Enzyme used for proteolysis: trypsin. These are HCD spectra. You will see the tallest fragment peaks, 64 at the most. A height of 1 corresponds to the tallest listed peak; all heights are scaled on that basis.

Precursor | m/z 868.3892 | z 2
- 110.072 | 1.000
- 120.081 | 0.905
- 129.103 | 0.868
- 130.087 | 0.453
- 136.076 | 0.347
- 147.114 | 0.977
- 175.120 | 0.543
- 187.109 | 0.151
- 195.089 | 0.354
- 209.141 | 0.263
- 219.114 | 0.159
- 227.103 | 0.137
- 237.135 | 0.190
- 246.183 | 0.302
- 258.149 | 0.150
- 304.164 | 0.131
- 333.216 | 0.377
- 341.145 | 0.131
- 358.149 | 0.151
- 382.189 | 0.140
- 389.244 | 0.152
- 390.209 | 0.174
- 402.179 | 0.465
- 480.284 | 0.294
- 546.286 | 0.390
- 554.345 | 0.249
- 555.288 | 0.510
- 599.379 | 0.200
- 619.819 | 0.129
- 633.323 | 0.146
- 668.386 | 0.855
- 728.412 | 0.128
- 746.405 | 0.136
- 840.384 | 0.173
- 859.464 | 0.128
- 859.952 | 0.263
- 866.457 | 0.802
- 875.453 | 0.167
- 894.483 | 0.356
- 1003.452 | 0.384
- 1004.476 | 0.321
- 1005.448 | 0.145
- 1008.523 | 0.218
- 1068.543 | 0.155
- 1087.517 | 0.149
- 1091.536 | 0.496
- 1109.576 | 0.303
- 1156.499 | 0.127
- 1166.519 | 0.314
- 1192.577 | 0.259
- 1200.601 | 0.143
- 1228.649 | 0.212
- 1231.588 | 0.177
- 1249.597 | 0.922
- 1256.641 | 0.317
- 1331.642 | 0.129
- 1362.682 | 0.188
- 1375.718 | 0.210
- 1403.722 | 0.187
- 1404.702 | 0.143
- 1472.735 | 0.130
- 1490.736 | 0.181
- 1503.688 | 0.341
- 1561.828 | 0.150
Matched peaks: 175.120 = y1; 390.209 = y3; 840.384 = y7; 1003.452 = y8; 1166.519 = y9; 219.114 = b2; 110.072 = imm H; 120.081 = imm F; 136.076 = imm Y
Sequence: AFVDHYYSTFDTNR
Probability: 0.90
Modifications: none; Formula: C79H106N20O25; Monoisotopic mass: 1734.7638 Da; Mass error: +0.0 ppm; Share of listed intensity explained: 20%; Observed mass: 1734.764 Da
Probably co-isolated: VSTSLGTSEELTVEER/2 at m/z 868.93, with 187.109 = b2; 304.164 = y2; 633.323 = y5; 746.405 = y6; 875.453 = y7; 1192.577 = y10; 1249.597 = y11; 1362.682 = y12